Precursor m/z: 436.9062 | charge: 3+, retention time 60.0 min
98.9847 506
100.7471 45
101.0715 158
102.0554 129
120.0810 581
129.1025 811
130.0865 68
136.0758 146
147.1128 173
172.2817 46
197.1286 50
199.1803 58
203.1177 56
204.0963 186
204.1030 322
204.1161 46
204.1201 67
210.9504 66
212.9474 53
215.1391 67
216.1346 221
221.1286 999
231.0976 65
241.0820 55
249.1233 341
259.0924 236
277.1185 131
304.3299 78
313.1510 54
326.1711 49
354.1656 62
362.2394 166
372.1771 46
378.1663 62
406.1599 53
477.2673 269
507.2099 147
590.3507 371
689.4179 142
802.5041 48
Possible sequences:
- TFEEIVLDSKK | firm, 99%
Measured neutral mass: 1307.697 Da
Residues the ladder does not order: T1-F2, S9-K10
Annotation: 147.11 (y1 +K) | 362.24 (y3 +SK) | 477.27 (y4 +D) | 590.35 (y5 +L) | 689.42 (y6 +V) | 802.50 (y7 +I) | 249.12 (b2 +TF) | 378.17 (b3 +E) | 507.21 (b4 +E) | 129.10 (y1-H2O) | 130.09 (y1-NH3) | 221.13 (a2) | 216.13 (int. SK) | 231.10 (int. EE-CO) | 241.08 (int. EE-H2O) | 259.09 (int. EE) | 277.12 (int. FE) | 354.17 (int. EEI-H2O) | 372.18 (int. EEI) | 406.16 (int. FEE) | 102.06 (Imm-E) | 120.08 (Imm-F)

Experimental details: Digestion protease: trypsin. Data acquired on Q Exactive.